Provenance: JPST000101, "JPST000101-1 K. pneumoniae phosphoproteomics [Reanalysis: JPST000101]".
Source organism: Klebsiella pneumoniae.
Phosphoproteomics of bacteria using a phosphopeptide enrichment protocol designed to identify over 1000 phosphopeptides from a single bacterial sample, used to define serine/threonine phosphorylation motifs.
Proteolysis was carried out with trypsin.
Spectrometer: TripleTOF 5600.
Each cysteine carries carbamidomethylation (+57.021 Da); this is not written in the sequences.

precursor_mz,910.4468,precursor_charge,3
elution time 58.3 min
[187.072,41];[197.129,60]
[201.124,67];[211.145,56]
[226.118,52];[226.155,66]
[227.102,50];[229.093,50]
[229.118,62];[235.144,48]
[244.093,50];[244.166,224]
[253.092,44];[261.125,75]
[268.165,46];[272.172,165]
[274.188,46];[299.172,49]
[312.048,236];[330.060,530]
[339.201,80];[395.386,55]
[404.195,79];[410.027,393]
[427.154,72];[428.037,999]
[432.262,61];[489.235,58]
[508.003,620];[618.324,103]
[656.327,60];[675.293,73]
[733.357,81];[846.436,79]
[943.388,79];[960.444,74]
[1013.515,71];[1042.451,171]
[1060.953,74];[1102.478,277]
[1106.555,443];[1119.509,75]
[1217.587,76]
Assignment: NNDTVHDFVKDPIQPYIDGEWVK
Estimated confidence: 90%
Chemical formula: C124H181N31O39
Mass error: +1.9 ppm
Share of listed intensity explained: 20%
Bonds covered: 8 of 22
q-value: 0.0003
Residues whose order the peaks leave open: D3-F8, K10-Q14, P15-Y16, G19-E20, W21-K23
Peak assignments: 229.093 [b2] | 427.154 [b4-H2O] | 432.262 [y3] | 618.324 [y5] | 733.357 [y6] | 846.436 [y7] | 943.388 [b8] | 1042.451 [b9] | 1106.555 [y9] | 1217.587 [y10-NH3]